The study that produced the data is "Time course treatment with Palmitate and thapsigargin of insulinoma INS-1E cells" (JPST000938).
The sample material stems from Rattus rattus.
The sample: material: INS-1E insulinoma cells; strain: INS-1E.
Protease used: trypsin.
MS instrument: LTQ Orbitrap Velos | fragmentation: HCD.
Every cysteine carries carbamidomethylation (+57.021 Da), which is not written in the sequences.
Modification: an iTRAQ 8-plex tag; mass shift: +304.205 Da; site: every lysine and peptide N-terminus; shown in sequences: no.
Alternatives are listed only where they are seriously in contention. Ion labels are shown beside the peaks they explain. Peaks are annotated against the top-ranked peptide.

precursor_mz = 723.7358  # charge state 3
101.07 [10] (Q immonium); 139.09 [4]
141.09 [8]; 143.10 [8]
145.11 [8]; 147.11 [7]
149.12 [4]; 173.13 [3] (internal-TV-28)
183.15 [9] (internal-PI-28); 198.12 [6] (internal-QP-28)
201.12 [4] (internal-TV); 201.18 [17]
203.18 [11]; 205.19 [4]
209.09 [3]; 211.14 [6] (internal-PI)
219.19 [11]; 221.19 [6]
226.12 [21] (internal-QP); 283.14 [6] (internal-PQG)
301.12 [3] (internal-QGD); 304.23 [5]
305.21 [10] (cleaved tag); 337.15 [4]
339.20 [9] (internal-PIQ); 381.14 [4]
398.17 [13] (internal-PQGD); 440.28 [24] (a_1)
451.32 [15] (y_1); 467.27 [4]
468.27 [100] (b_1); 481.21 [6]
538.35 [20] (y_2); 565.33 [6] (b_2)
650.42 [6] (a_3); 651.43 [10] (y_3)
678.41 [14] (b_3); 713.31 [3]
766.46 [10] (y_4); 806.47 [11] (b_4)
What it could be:
- YPIQPQGDTVDLSK (confidence 99%)
Elemental formula: C83[13C]14H157N23[15N]2O30
Theoretical neutral mass: 2168.1939 Da
Explained intensity: 73%
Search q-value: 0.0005
Protein: Alpha-N-acetylglucosaminidase (Naglu, D3ZZL3)
Location: 713-726
Precursor neutral mass: 2168.186 Da
Order taken from the database: P5-V10